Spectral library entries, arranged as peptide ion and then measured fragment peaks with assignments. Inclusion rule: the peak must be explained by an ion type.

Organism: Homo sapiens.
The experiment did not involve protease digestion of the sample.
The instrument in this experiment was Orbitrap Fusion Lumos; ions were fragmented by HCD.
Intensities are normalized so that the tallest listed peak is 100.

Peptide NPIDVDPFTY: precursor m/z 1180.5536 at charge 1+
654.309 / 29 (b6)
540.266 / 36 (internal PIDVD)
539.280 / 21 (b5)
527.251 / 37 (y4)
522.257 / 27 (b5-NH3)
509.242 / 28 (y4-H2O)
461.204 / 25 (internal DPFT)
440.214 / 100 (b4)
425.240 / 19 (internal PIDV)
346.176 / 43 (internal PFT)
326.171 / 50 (internal PID)
325.187 / 95 (b3)
283.129 / 32 (y2)
212.102 / 23 (b2)
120.081 / 16 (imm. F)
Conf.: high

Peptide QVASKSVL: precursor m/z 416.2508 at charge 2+
604.367 / 86 (y6)
584.304 / 29 (b6-NH3)
533.330 / 45 (y5)
496.289 / 43 (b5-H2O)
446.298 / 30 (y4)
407.245 / 100 (precursor-H2O 2+)
374.204 / 21 (internal ASKS)
341.697 / 38 (b7-H2O 2+)
292.163 / 21 (b6-H2O 2+)
287.172 / 22 (internal ASK)
231.171 / 19 (y2)
228.134 / 21 (b2)
210.124 / 31 (b2-H2O)
200.140 / 88 (a2)
132.102 / 78 (y1)
Conf.: high

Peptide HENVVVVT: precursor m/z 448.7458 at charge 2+
777.425 / 4 (b7)
678.357 / 70 (b6)
661.332 / 7 (b6-NH3)
650.362 / 12 (a6)
579.289 / 100 (b5)
551.293 / 17 (a5)
480.220 / 72 (b4)
452.226 / 12 (a4)
381.152 / 16 (b3)
363.142 / 7 (b3-H2O)
300.191 / 5 (y3-H2O)
290.148 / 8 (b5 2+)
267.109 / 18 (b2)
239.113 / 5 (a2)
219.134 / 20 (y2)
201.123 / 18 (y2-H2O)
120.066 / 26 (y1)
110.071 / 24 (imm. H)
Conf.: high

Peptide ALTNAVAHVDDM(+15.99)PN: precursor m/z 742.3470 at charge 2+
1254.578 / 32 (b12)
1236.568 / 9 (b12-H2O)
1107.542 / 20 (b11)
1084.477 / 5 (y10)
1020.478 / 5 (y10-CH4SO)
949.444 / 7 (y9-CH4SO)
877.491 / 10 (b9)
850.368 / 5 (y8-CH4SO)
843.327 / 5 (y7)
778.419 / 8 (b8)
471.257 / 5 (b5)
285.155 / 5 (internal NAV)
230.114 / 100 (y2)
216.098 / 5 (internal TN)
213.087 / 10 (y2-NH3)
185.129 / 9 (b2)
157.134 / 17 (a2)
Conf.: high

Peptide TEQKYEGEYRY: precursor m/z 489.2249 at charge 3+
1107.516 / 11 (y8)
979.416 / 100 (y7)
816.353 / 56 (y6)
798.342 / 13 (y6-H2O)
687.310 / 93 (y5)
673.804 / 35 (y10-H2O 2+)
630.285 / 18 (y4)
609.779 / 71 (y9-NH3 2+)
609.283 / 60 (y9-H2O 2+)
554.261 / 19 (y8 2+)
501.245 / 35 (y3)
338.182 / 15 (y2)
231.097 / 25 (b2)
213.087 / 9 (b2-H2O)
203.103 / 81 (a2)
182.081 / 9 (y1)
136.076 / 27 (imm. Y)
Conf.: high